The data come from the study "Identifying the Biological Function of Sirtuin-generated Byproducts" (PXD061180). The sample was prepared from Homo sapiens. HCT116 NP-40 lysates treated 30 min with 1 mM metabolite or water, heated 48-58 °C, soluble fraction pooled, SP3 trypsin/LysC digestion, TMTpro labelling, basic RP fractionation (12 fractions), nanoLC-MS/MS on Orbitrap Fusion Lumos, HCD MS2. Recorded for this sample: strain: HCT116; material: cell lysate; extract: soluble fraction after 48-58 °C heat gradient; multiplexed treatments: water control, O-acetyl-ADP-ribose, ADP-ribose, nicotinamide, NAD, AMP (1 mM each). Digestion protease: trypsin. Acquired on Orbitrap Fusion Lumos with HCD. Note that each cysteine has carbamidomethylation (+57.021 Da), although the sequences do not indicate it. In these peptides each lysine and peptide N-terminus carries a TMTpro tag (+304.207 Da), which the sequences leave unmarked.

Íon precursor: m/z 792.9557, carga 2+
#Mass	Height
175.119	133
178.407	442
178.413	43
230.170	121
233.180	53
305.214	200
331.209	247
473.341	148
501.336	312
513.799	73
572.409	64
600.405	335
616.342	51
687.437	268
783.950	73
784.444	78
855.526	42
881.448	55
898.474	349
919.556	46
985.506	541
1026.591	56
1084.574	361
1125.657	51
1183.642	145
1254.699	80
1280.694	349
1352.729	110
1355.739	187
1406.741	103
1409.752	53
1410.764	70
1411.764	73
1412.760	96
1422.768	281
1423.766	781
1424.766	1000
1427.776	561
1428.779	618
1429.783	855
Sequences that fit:
1. PVVSPANGVEGVR: very high
Modifications: only the fixed ones; Chemical formula: C63[13C]7H118N18[15N]2O21; Explained intensity: 38%; Backbone bonds with an ion: 10 of 12; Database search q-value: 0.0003; Protein: RING finger protein 214 (RNF214, Q8ND24); Protein's organism: Homo sapiens; Precursor neutral mass: 1583.897 Da
Peaks accounted for: 175.12 y(1)+, 331.21 y(3)+, 616.34 y(6)+, 898.47 y(9)+, 985.51 y(10)+, 1084.57 y(11)+, 1183.64 y(12)+, 501.34 b(2)+, 600.41 b(3)+, 687.44 b(4)+, 855.53 b(6)+, 1026.59 b(8)+, 1125.66 b(9)+, 1254.70 b(10)+, 881.45 y(9)-NH3+, 473.34 a(2)+, 572.41 a(3)+, 783.95 prec-H2O++, 784.44 prec-NH3++, 305.21 intact tag